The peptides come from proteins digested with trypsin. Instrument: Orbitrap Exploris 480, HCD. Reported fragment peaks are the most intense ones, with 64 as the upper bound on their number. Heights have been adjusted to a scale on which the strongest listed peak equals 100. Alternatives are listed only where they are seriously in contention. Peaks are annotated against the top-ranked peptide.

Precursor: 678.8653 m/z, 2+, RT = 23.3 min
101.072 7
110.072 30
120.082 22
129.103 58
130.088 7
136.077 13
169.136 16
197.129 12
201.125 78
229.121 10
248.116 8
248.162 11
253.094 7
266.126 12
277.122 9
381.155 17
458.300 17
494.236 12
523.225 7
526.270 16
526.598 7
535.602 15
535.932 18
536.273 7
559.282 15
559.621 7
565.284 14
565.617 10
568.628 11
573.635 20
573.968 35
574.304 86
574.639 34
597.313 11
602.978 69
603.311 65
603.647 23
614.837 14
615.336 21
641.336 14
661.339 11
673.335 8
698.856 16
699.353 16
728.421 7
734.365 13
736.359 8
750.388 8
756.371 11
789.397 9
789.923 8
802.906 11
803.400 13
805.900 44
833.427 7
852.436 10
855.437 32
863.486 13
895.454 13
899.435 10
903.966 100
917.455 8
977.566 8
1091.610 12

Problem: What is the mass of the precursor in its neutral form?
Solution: 1355.716 Da, found by subtracting 1.00728 from the m/z and multiplying the difference by 2.

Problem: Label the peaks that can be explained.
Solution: 248.162 y(2)+ +TK, 458.300 y(4)+ +PL, 750.388 y(6)+ +EY, 863.486 y(7)+ +I, 1091.610 y(9)+ +DI, 614.837 y(10)++ +H, 266.126 b(3)+ +GAH, 381.155 b(4)+ +D, 494.236 b(5)+ +I, 736.359 b(7)+ +IE, 899.435 b(8)+ +Y, 129.103 y(1)-H2O+, 130.088 y(1)-NH3+, 641.336 y(11)-H2O++, 248.116 b(3)-H2O+, 101.072 a(2)+, 110.072 H immonium, 136.077 Y immonium

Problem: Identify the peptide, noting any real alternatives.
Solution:
1. GAHDIIEYPLTK (prob. 0.99)

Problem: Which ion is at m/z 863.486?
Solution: m/z 863.486 is assigned as y(7)+, that is, the last 7 residues (IEYPLTK), charge 1+.

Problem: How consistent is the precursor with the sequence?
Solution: Calculation gives m/z 678.8615, hence an error of +5.5 ppm.